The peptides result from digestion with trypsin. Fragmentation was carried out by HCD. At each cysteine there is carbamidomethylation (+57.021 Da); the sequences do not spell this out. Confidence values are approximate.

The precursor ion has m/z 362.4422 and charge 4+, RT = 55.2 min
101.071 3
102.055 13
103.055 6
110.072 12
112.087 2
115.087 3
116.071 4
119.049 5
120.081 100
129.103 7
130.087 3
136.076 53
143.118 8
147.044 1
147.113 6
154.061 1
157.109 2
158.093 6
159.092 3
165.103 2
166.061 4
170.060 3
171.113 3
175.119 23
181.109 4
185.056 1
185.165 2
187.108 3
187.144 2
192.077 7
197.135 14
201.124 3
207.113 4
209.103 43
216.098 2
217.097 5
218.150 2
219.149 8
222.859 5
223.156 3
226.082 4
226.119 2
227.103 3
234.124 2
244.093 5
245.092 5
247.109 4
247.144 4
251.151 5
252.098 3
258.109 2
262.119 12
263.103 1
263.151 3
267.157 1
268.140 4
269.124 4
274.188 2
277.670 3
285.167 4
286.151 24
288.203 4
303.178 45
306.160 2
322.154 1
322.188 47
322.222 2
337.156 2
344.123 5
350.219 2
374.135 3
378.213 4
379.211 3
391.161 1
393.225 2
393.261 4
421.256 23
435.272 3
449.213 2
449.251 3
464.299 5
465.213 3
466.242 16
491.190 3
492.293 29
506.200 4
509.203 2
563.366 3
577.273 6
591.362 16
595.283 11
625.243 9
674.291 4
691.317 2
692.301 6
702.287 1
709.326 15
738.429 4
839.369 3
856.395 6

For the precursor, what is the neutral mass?
1445.740 Da, i.e. (m/z − 1.00728) × 4.

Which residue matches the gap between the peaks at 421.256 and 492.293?
Observed 71.037, residue mass 71.037, matched to alanine (A).

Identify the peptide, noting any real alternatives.
1) AHLVAVFNEYQR - 0.99

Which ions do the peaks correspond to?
[(120.081, "immonium F"), (136.076, "immonium Y"), (322.188, "b3"), (303.178, "y2"), (209.103, "b2"), (492.293, "b5"), (286.151, "y2-NH3"), (175.119, "y1"), (421.256, "b4"), (466.242, "y3"), (591.362, "b6"), (709.326, "y5"), (102.055, "immonium E"), (110.072, "immonium H"), (262.119, "internal-FN"), (595.283, "y4"), (219.149, "internal-VF-CO"), (143.118, "internal-VA-CO"), (158.093, "y1-NH3"), (856.395, "y6"), (692.301, "y5-NH3"), (577.273, "y4-H2O"), (251.151, "internal-HL"), (244.093, "internal-NE"), (464.299, "a5"), (393.261, "a4"), (181.109, "a2"), (285.167, "y2-H2O"), (738.429, "b7"), (226.082, "internal-NE-H2O"), (247.144, "internal-VF"), (101.071, "immonium Q"), (171.113, "internal-VA"), (839.369, "y6-NH3"), (563.366, "a6"), (223.156, "internal-HL-CO"), (691.317, "y5-H2O"), (112.087, "immonium R-NH3"), (157.109, "y1-H2O"), (234.124, "internal-FN-CO"), (216.098, "internal-NE-CO"), (350.219, "internal-HLV"), (449.213, "y3-NH3"), (391.161, "internal-FNE")]